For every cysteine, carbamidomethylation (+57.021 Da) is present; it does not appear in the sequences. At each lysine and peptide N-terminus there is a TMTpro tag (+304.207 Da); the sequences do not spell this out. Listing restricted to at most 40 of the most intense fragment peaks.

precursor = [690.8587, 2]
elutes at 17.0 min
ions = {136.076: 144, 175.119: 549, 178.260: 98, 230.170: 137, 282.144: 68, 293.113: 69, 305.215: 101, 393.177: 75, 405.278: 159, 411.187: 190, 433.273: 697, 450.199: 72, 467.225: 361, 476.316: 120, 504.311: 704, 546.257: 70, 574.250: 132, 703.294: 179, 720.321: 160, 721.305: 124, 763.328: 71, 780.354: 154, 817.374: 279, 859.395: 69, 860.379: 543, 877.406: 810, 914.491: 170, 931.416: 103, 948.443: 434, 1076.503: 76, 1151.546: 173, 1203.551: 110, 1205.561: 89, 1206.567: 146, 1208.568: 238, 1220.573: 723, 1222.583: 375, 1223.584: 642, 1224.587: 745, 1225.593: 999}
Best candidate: QAPPSEYER 0.99
PTMs: only the fixed ones
Molecular formula: C54[13C]7H94N14[15N]2O20
Source protein: Myosin-binding protein C, cardiac-type (Mybpc3, O70468)
Protein's organism: Mus musculus
Neutral mass: 1379.703 Da
Residues whose order the peaks leave open: P4-E6, Y7-E8
Peak labels: 877.406 is y7 | 504.311 is b2 | 433.273 is b1 | 175.119 is y1 | 860.379 is y7-NH3 | 948.443 is y8 | 467.225 is y3 | 411.187 is internal PPSE | 703.294 is internal PPSEYE | 914.491 is b6 | 405.278 is a1 | 780.354 is y6 | 136.076 is Y immonium | 574.250 is internal PPSEY | 476.316 is a2 | 931.416 is y8-NH3 | 305.215 is cleaved tag | 450.199 is y3-NH3 | 763.328 is y6-NH3 | 859.395 is y7-H2O | 293.113 is internal EY | 282.144 is internal PPS

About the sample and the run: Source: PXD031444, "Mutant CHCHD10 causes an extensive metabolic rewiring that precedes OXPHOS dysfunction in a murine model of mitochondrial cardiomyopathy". The analysed material came from Mus musculus. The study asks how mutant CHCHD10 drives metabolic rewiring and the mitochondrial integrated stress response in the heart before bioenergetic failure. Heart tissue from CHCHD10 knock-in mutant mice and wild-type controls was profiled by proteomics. The sample: material: heart. Enzyme used for proteolysis: trypsin. Fragmentation by HCD; spectra measured on Orbitrap Fusion Lumos.